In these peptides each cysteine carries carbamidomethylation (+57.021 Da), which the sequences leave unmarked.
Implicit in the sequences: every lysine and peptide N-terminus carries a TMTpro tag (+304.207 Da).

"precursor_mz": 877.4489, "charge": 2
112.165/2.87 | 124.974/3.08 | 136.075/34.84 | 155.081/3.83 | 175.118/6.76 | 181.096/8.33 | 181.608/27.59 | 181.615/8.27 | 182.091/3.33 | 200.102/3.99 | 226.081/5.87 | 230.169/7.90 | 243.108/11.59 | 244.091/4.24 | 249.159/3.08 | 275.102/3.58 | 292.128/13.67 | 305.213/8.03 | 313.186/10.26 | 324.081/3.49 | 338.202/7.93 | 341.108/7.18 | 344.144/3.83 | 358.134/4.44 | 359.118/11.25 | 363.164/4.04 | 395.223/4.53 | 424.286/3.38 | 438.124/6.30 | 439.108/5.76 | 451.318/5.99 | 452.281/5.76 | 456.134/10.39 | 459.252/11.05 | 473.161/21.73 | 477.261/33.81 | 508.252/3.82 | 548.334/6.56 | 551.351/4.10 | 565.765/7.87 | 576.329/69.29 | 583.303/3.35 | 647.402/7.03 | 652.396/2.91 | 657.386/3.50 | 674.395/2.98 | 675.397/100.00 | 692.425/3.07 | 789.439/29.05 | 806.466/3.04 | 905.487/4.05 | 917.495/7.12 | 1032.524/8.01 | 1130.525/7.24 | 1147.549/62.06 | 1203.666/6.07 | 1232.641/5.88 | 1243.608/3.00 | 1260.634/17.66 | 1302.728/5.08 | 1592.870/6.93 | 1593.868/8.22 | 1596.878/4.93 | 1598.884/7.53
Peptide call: GDVVNQDDLYQAL
Confidence: very strong
Calculated mass: 1752.8855 Da
Precursor error: -1.3 ppm
Matched intensity: 70%
Bonds covered: 8 of 12
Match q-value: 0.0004
Source protein: Glyoxylate reductase/hydroxypyruvate reductase (GRHPR, Q9UBQ7)
Residues: 246-258
Taxon: Homo sapiens
Termini: one end was not made by the enzyme
Stretches of unproven order: G1-D2, Y10-L13
Marked peaks: b_2 (477.261), b_3 (576.329), b_4 (675.397), b_5 (789.439), b_6 (917.495), b_7 (1032.524), b_8 (1147.549), b_9 (1260.634), y_3-H2O (313.186), b_2-H2O (459.252), b_4-H2O (657.386), b_8-NH3 (1130.525), b_9-NH3 (1243.608), a_3 (548.334), a_4 (647.402), a_9 (1232.641), int QA (200.102), int NQ (243.108), int QD (244.091), int YQ (292.128), int DDL (344.144), int NQD (358.134), int QDD (359.118), int YQA (363.164), int NQDD (473.161), imm Y (136.075), tag ion (305.213)

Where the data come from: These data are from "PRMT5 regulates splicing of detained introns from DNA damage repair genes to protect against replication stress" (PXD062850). Sampled organism(s): Homo sapiens. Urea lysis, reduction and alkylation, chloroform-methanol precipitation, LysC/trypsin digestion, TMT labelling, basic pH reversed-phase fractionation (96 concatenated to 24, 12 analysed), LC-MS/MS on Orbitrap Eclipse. Sample details: material: Merkel cell carcinoma cells. Protease used: trypsin. Instrument = Orbitrap Eclipse; fragmentation = HCD.